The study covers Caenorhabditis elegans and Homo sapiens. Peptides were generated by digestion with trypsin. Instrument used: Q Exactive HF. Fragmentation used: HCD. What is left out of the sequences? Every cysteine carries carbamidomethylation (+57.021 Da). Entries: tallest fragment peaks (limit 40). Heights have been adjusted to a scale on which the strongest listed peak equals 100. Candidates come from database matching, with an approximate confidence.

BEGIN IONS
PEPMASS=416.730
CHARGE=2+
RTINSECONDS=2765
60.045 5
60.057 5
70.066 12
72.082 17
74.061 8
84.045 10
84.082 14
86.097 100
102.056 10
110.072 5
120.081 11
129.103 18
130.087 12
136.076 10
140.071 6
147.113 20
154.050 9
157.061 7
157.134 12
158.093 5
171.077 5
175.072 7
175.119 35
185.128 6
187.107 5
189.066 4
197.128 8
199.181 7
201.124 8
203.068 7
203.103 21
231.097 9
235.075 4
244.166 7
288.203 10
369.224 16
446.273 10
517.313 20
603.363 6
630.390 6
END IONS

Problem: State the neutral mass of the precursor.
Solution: A neutral mass of 831.445 Da follows from (m/z − 1.00728) × 2.

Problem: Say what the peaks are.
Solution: 60.05 [a1+], 86.10 [imm(L/I)], 158.09 [y1-NH3+], 175.07 [a2+], 175.12 [y1+], 203.07 [b2+], 446.27 [y4+], 517.31 [y5+], 630.39 [y6+]

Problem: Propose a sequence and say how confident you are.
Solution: SDIASIAR (confident, 98%)

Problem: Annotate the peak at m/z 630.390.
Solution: m/z 630.390 is labelled y6+, which refers to the last 6 residues (IASIAR), charge 1+.

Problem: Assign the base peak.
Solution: m/z 86.097 is identified as imm(L/I), representing the immonium ion of leucine or isoleucine.

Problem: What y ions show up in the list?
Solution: y1, y4, y5 and y6.

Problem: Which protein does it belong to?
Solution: Aldehyde dehydrogenase domain-containing protein (alh-10, Q18822, Caenorhabditis elegans), residues 289 to 296.